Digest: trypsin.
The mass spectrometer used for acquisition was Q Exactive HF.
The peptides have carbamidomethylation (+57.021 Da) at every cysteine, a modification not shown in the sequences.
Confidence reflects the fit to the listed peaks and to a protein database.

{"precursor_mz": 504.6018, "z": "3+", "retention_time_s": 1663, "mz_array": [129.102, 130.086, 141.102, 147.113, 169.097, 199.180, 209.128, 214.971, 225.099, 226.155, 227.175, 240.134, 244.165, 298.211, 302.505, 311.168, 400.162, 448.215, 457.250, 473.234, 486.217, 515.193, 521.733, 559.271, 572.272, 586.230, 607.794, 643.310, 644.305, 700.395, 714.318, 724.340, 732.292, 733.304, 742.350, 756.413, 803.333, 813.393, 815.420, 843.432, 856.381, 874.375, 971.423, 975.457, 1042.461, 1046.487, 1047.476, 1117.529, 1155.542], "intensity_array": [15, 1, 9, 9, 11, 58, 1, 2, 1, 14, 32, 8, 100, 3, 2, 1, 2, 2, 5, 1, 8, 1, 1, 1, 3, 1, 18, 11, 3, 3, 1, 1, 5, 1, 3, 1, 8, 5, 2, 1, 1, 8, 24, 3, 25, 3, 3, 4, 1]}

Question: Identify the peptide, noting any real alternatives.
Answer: IIAPAACDKVGGDPK
Confidence in the match: confident, 99%

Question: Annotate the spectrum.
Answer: 129.102 y1-H2O; 130.086 y1-NH3; 141.102 internal AP-CO; 147.113 y1; 169.097 internal AP; 199.180 a2; 226.155 y2-H2O; 227.175 b2; 240.134 internal APA; 244.165 y2; 298.211 b3; 311.168 internal APAA; 400.162 internal PAAC; 473.234 y5; 515.193 internal PAACD; 559.271 y11++; 607.794 y12++; 643.310 y13++; 700.395 y7; 815.420 y8; 975.457 y9; 1046.487 y10; 1117.529 y11

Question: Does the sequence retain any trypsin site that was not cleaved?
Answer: 1 (after K9).

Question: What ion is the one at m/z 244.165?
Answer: m/z 244.165 is assigned as y2, that is, the last 2 residues (PK), charge 1+.